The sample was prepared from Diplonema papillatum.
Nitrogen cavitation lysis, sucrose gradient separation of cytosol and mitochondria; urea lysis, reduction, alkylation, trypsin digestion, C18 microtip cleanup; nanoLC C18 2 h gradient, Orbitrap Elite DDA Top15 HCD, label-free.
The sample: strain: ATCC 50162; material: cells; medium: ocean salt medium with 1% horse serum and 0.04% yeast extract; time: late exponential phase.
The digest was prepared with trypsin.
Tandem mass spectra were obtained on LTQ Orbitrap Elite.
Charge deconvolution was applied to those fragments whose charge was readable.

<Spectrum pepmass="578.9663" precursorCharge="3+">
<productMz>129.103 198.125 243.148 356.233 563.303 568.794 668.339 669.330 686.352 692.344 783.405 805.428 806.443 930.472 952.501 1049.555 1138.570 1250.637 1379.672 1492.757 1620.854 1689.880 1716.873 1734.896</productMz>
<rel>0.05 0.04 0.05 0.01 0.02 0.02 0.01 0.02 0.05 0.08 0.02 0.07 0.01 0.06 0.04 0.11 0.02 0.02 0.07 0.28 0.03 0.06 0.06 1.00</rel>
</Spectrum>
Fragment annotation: y4 563.303 | y5 692.344 | y6 805.428 | y7 952.501 | y8 1049.555 | y9(2+) 568.794 | y10 1250.637 | y11 1379.672 | y12 1492.757 | y13 1620.854 | b2 243.148 | b3 356.233 | b6 686.352 | b7 783.405 | b8 930.472 | y1-H2O 129.103 | b6-H2O 668.339 | b6-NH3 669.330 | parent 1734.896
Candidate: (cam)-GKLENSPFIEQC(cam)KK
Certainty: 60%
Alternatives: GK(cam)LENSPFIEQC(cam)KK (30%)
Source protein: Heat shock protein 90 (HSP-90, Q8I8Z4)
Protein positions: 459-472